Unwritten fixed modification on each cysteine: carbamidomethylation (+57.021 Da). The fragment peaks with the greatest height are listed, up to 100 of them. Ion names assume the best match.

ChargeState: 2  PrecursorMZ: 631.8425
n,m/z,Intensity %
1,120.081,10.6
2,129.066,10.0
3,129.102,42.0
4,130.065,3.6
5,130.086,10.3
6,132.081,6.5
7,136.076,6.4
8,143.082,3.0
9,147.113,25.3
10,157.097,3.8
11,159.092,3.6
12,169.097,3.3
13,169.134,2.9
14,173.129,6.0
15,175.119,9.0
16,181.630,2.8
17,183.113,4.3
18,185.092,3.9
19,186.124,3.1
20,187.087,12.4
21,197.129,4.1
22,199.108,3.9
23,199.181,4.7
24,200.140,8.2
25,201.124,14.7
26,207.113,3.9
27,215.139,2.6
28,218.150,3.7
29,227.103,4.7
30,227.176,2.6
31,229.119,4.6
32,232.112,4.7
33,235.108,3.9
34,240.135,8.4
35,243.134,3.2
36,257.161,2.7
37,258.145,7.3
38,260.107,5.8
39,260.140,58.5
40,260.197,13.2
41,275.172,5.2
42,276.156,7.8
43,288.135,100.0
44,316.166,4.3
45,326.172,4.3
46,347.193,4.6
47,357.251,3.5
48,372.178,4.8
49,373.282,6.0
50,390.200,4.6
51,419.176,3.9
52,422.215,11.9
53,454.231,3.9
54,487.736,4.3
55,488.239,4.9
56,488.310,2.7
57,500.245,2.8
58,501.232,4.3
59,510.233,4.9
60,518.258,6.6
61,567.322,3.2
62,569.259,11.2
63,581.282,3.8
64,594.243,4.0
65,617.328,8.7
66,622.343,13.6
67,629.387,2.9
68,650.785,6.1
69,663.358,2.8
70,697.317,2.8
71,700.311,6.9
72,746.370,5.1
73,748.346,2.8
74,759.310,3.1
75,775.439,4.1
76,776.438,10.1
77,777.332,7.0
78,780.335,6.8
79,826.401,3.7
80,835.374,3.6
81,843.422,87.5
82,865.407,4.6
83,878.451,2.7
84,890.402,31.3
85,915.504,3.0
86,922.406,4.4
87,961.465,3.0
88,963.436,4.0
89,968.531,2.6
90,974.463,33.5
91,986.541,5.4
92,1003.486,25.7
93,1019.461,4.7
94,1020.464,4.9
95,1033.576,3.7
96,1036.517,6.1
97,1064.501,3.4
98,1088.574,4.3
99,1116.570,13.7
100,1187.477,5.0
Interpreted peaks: 129.10 -> y1-H2O, 890.40 -> b7, 1003.49 -> b8, 147.11 -> y1, 1116.57 -> b9, 260.20 -> y2, 120.08 -> immonium F, 130.09 -> y1-NH3, 373.28 -> y3, 1088.57 -> a9, 567.32 -> y9 2+, 488.31 -> y4
Candidates, best first: {"EFNRVEDIIK": 0.95}
Chemical formula: C56H91N15O18
Error: +3.0 ppm
Matched intensity: 21%
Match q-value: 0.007
Observed mass: 1261.670 Da
Looks chimeric with: TWMPEVQDQK [z=2] - 275.17 -> y2, 288.14 -> b2, 390.20 -> y3, 419.18 -> b3, 518.26 -> y4, 617.33 -> y5, 746.37 -> y6, 843.42 -> y7, 974.46 -> y8

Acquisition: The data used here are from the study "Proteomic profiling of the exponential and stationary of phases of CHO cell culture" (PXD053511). Organism(s): Cricetulus griseus. Sample details: strain: CHO-K1GS (non-antibody producing); material: cell pellet; medium: CD FortiCHO with 4 mM L-glutamine; treatment: cycloheximide before harvest; dose: 100 µg/ml for 5 min; time: 96 h (exponential phase). Protease used: trypsin. Acquired on Orbitrap Eclipse with HCD.